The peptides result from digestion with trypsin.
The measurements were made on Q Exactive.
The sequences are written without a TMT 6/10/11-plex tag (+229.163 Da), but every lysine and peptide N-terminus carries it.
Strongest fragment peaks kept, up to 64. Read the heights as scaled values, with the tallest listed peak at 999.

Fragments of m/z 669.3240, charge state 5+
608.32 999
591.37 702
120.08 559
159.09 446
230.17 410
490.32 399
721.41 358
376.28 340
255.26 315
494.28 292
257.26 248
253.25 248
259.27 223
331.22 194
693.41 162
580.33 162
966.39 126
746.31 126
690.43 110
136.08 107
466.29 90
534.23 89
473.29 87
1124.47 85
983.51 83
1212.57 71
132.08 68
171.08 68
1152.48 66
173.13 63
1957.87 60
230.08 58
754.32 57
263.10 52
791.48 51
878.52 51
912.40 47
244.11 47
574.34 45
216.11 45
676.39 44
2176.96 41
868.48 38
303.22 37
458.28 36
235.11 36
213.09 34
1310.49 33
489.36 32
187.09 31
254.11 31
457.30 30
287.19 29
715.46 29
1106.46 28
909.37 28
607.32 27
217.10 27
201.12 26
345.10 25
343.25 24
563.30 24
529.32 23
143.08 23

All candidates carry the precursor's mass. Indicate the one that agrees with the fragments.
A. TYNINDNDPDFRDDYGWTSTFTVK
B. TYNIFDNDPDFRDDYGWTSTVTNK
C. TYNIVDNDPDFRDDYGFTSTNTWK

Answer: B

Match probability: 99%
Assignments: b3 at 608.32; y3 at 591.37; imm(F) at 120.08; imm(W) at 159.09; whole tag at 230.17; y2 at 490.32; b4 at 721.41; y1 at 376.28; b2 at 494.28; b1 at 331.22; a4 at 693.41; a3 at 580.33; int PDFRDD at 746.31; y4 at 690.43; imm(Y) at 136.08; a2 at 466.29; int DFRD at 534.23; y2-17 at 473.29; b6 at 983.51; b8 at 1212.57; int TV-28 at 173.13; b14 at 1957.87; int DN at 230.08; int FD at 263.10; y5 at 791.48; y6 at 878.52; int GW at 244.11; y3-17 at 574.34; b5 at 868.48; a1 at 303.22; int FD-28 at 235.11; int DP at 213.09; int TV at 201.12; int DND at 345.10